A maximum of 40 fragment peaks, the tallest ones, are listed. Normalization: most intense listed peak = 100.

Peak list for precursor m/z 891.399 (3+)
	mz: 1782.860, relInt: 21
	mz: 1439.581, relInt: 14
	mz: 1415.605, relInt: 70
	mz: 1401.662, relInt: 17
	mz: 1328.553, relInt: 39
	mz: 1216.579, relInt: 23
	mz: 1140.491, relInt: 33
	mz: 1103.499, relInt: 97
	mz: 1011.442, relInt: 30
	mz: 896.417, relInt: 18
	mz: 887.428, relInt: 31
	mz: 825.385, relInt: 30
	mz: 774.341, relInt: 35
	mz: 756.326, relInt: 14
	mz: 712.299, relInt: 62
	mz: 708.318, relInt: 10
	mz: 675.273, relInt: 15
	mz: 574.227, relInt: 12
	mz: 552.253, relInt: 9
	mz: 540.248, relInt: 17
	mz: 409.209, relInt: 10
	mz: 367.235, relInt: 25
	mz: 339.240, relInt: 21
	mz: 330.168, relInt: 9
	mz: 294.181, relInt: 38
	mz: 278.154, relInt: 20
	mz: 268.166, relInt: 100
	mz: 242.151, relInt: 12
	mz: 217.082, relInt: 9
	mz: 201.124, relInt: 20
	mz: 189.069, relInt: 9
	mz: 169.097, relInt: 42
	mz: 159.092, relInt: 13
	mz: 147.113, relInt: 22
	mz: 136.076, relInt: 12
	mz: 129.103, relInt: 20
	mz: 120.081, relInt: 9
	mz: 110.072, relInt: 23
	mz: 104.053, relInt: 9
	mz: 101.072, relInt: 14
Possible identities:
1) SGEHYTVLTDIQGMEDALGDMDFK (99%)
PTMs: none
Elemental formula: C114H174N28O42S2
Share of listed intensity explained: 69%
Bond coverage: 17 of 23
Identified fragments: 101.072 -> immonium Q | 104.053 -> immonium M | 110.072 -> immonium H | 120.081 -> immonium F | 129.103 -> y(1)-H2O | 136.076 -> immonium Y | 147.113 -> y(1) | 189.069 -> internal GM | 201.124 -> internal TV | 217.082 -> internal TD | 242.151 -> internal IQ | 294.181 -> y(2) | 330.168 -> internal LTD | 409.209 -> y(3) | 540.248 -> y(4) | 552.253 -> b(10) 2+ | 574.227 -> b(5) | 675.273 -> b(6) | 712.299 -> y(6) | 756.326 -> b(7)-H2O | 774.341 -> b(7) | 825.385 -> y(7) | 887.428 -> b(8) | 896.417 -> y(8) | 1011.442 -> y(9) | 1103.499 -> b(10) | 1140.491 -> y(10) | 1216.579 -> b(11) | 1328.553 -> y(12) | 1401.662 -> b(13) | 1439.581 -> y(13)-NH3

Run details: Derived from Bacillus subtilis subsp. subtilis str. 168. Sample details: strain: 168. Protease for the digest: trypsin. Instrument for these spectra: Q Exactive.